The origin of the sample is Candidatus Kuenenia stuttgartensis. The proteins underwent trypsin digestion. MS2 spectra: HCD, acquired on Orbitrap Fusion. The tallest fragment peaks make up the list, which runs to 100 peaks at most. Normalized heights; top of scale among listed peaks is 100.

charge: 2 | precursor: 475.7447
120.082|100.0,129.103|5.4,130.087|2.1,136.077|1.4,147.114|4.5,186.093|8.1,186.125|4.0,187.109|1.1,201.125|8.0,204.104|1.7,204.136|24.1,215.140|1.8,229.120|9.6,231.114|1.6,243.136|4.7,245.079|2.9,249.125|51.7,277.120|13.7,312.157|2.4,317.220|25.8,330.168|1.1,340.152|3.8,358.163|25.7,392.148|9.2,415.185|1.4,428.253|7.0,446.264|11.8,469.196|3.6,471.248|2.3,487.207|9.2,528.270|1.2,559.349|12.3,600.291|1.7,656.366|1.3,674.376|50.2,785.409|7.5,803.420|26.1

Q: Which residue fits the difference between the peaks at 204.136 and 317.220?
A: The interval measures 113.084 and matches leucine or isoleucine (L/I), residue mass 113.084.

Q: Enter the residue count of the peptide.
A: The peptide has 8 residues.

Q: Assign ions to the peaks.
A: {"147.114": "y1 +K", "204.136": "y2 +G", "317.220": "y3 +I", "446.264": "y4 +E", "559.349": "y5 +I", "674.376": "y6 +D", "803.420": "y7 +E", "277.120": "b2 +FE", "392.148": "b3 +D", "129.103": "y1-H2O", "130.087": "y1-NH3", "186.125": "y2-H2O", "187.109": "y2-NH3", "428.253": "y4-H2O", "656.366": "y6-H2O", "785.409": "y7-H2O", "249.125": "a2", "201.125": "int. DI-CO", "215.140": "int. IE-CO", "229.120": "int. DI", "243.136": "int. IE", "245.079": "int. ED", "340.152": "int. EDI-H2O", "358.163": "int. EDI", "471.248": "int. DIEI", "487.207": "int. EDIE", "120.082": "imm(F)"}

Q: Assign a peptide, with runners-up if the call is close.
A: FEDIEIGK
Estimated probability: 99%
Other possibilities: none in contention